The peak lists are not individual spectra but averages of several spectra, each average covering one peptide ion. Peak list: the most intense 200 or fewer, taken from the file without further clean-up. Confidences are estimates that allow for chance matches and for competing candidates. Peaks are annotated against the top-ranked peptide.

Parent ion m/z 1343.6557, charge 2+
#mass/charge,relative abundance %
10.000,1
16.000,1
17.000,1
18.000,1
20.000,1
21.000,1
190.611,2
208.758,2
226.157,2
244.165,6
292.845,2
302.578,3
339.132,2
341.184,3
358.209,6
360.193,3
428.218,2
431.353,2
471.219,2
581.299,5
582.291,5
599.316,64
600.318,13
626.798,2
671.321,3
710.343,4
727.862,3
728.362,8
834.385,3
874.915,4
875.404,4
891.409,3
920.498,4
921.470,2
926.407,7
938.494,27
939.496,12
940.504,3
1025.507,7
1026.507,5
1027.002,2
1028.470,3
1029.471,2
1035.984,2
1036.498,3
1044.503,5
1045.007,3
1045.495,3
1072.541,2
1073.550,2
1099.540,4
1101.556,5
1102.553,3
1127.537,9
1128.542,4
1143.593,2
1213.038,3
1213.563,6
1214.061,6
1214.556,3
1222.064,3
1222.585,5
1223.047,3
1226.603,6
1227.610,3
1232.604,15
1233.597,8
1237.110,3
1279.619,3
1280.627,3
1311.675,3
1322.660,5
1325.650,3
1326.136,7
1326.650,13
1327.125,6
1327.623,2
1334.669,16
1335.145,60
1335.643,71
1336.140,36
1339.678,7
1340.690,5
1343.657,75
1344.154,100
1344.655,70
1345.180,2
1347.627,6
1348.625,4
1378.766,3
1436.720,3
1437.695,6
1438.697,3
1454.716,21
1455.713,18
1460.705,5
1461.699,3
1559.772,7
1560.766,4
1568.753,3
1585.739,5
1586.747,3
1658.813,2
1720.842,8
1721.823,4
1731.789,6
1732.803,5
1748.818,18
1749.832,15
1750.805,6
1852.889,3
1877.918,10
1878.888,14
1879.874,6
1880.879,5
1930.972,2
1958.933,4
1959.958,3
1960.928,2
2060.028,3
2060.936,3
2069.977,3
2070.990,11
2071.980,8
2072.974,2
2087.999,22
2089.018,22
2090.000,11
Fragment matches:
244.165 → y2
358.209 → y3
599.316 → y6
728.362 → y7
938.494 → y9
1101.556 → y10
1232.604 → y11
1347.627 → y12
1460.705 → y13
1559.772 → y14
1072.541 → y19 2+
1279.619 → y24 2+
671.321 → b7
834.385 → b8
891.409 → b9
1028.470 → b10
1127.537 → b11
1226.603 → b12
1339.678 → b13
1454.716 → b14
727.862 → b14 2+
1585.739 → b15
1748.818 → b16
874.915 → b16 2+
1958.933 → b18
2087.999 → b19
1044.503 → b19 2+
1222.064 → b23 2+
226.157 → y2-H2O
341.184 → y3-NH3
428.218 → y4-NH3
581.299 → y6-H2O
582.291 → y6-NH3
710.343 → y7-H2O
921.470 → y9-NH3
1322.660 → b13-NH3
1436.720 → b14-H2O
1437.695 → b14-NH3
1731.789 → b16-NH3
2069.977 → b19-H2O
2070.990 → b19-NH3
1035.984 → b19-NH3 2+
1213.563 → b23-NH3 2+
1099.540 → a11
1311.675 → a13
1720.842 → a16
1930.972 → a18
2060.028 → a19
1334.669 → p-H2O 2+
1335.145 → p-NH3 2+
1343.657 → p 2+
600.318 → y6 iso1
875.404 → b16 2+ iso1
939.496 → y9 iso1
940.504 → y9 iso2
1029.471 → b10 iso1
1036.498 → b19-NH3 2+ iso1
1045.007 → b19 2+ iso1
1045.495 → b19 2+ iso2
1102.553 → y10 iso1
1128.542 → b11 iso1
1214.061 → b23-NH3 2+ iso1
1214.556 → b23-NH3 2+ iso2
1222.585 → b23 2+ iso1
1227.610 → b12 iso1
1233.597 → y11 iso1
1335.643 → p-NH3 2+ iso1
1336.140 → p-NH3 2+ iso2
1340.690 → b13 iso1
1344.154 → p 2+ iso1
1344.655 → p 2+ iso2
1348.625 → y12 iso1
1438.697 → b14-NH3 iso1
1455.713 → b14 iso1
1461.699 → y13 iso1
1560.766 → y14 iso1
1586.747 → b15 iso1
1721.823 → a16 iso1
1732.803 → b16-NH3 iso1
1749.832 → b16 iso1
1959.958 → b18 iso1
2071.980 → b19-NH3 iso1
2072.974 → b19-NH3 iso2
2089.018 → b19 iso1
2090.000 → b19 iso2
Proposed peptide: QSGGRGQYGHVVIDMYPLEPGSNPK [0.99]
Elemental formula: C117H180N34O37S | Theoretical neutral mass: 2685.2969 Da | Intensity explained: 87% | Source protein: Elongation factor G (fusA, P0A6M8) | Residues: 508-532 | Residues the ladder does not order: S2-G6, P17-L18, P20-S22, P24-K25

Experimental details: Organism of origin: Escherichia coli. For these spectra the fragmentation method was HCD.